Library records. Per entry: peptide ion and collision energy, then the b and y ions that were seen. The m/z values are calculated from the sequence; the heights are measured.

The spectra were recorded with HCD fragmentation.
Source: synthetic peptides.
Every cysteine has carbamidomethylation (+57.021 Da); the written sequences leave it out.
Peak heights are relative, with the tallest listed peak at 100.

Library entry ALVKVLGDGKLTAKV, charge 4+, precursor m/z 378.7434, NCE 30
• 118.086: 46 [y1]
• 185.128: 72 [b2]
• 246.181: 70 [y2]
• 284.197: 9 [b3]
• 317.218: 29 [y3]
• 358.737: 67 [y7^2]
• 410.259: 33 [y12^3]
• 416.250: 17 [y8^2]
• 418.266: 56 [y4]
• 443.282: 40 [y13^3]
• 444.761: 70 [y9^2]
• 480.976: 8 [y14^3]
• 501.303: 100 [y10^2]
• 511.360: 38 [b5]
• 531.350: 71 [y5]
• 550.837: 51 [y11^2]
• 614.885: 76 [y12^2]
• 664.419: 7 [y13^2]
• 716.466: 23 [y7]
• 831.493: 5 [y8]
• 888.515: 88 [y9]
• 1001.599: 43 [y10]
• 1100.667: 6 [y11]

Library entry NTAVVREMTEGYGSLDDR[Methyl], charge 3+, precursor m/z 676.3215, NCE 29
• 189.135: 10 [y1]
• 216.098: 26 [b2]
• 287.135: 11 [b3]
• 304.162: 21 [y2]
• 386.203: 6 [b4]
• 419.188: 7 [y3]
• 420.198: 4 [y7^2]
• 532.273: 6 [y4]
• 594.788: 1 [b11^2]
• 619.305: 12 [y5]
• 676.326: 100 [y6]
• 770.416: 2 [b7]
• 771.846: 6 [y13^2]
• 821.380: 25 [y14^2]
• 839.389: 13 [y7]
• 862.401: 2 [b16^2]
• 870.915: 32 [y15^2]
• 896.411: 19 [y8]
• 901.456: 6 [b8]
• 906.433: 67 [y16^2]
• 956.957: 3 [y17^2]
• 1002.504: 5 [b9]
• 1025.453: 6 [y9]
• 1131.546: 5 [b10]
• 1188.568: 14 [b11]

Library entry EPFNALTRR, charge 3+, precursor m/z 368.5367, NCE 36
• 166.114: 3 [y2^2]
• 175.119: 100 [y1]
• 216.638: 9 [y3^2]
• 273.180: 21 [y4^2]
• 308.698: 63 [y5^2]
• 331.220: 4 [y2]
• 365.720: 89 [y6^2]
• 432.268: 17 [y3]
• 439.254: 99 [y7^2]
• 487.780: 3 [y8^2]
• 545.352: 11 [y4]
• 616.389: 9 [y5]
• 730.432: 4 [y6]

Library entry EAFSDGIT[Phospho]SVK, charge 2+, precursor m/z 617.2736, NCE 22
• 147.113: 15 [y1]
• 201.087: 31 [b2]
• 246.181: 4 [y2]
• 333.213: 11 [y3]
• 348.155: 16 [b3]
• 435.187: 5 [b4]
• 443.700: 9 [y8^2]
• 514.227: 29 [y4]
• 517.234: 72 [y9^2]
• 552.752: 5 [y10^2]
• 627.311: 6 [y5]
• 684.333: 55 [y6]
• 799.360: 47 [y7]
• 886.392: 100 [y8]
• 1033.460: 46 [y9]